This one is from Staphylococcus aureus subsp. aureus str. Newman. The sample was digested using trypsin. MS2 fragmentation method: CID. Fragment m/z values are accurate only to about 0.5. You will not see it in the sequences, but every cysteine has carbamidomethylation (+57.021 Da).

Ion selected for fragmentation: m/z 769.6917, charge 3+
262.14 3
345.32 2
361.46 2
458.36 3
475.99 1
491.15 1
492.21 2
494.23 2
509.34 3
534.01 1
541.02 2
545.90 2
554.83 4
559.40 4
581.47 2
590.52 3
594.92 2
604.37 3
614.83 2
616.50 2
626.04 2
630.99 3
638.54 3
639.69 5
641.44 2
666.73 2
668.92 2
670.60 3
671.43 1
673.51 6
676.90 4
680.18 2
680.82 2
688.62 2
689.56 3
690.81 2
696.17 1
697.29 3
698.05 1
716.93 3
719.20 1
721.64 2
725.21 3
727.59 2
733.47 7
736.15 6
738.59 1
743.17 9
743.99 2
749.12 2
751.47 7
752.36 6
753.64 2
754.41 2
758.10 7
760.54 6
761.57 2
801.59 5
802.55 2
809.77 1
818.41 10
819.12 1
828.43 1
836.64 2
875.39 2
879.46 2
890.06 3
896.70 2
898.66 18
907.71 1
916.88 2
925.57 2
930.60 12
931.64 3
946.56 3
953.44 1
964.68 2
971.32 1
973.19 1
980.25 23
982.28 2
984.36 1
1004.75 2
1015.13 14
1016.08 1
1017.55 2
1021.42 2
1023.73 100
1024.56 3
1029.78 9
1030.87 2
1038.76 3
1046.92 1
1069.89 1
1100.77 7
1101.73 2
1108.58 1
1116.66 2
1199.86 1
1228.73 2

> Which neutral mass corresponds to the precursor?
Multiplying (m/z − 1.00728) by 3 gives a neutral mass of 2306.053 Da.

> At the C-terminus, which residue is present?
R (arginine).

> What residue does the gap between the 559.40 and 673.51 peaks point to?
Measured gap 114.11 versus residue mass 114.04: a match to asparagine (N).

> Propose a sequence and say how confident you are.
TCSYCNGAGHVAVEQNTILGR 99%

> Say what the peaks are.
| m/z | ion |
|---|---|
| 262.14 | b2 |
| 458.36 | y4 |
| 554.83 | b10++ |
| 559.40 | y5 |
| 604.37 | b11++ |
| 673.51 | y6 |
| 801.59 | y7 |
| 802.55 | y7 13C |
| 898.66 | y17++ |
| 930.60 | y8 |
| 931.64 | y8 13C |
| 980.25 | y18++ |
| 1023.73 | y19++ |
| 1029.78 | y9 or b19-H2O++ |
| 1038.76 | b19++ |
| 1100.77 | y10 |
| 1101.73 | y10 13C |

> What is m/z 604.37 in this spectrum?
The peak at m/z 604.37 is b11++: the first 11 residues (TCSYCNGAGHV), charge 2+.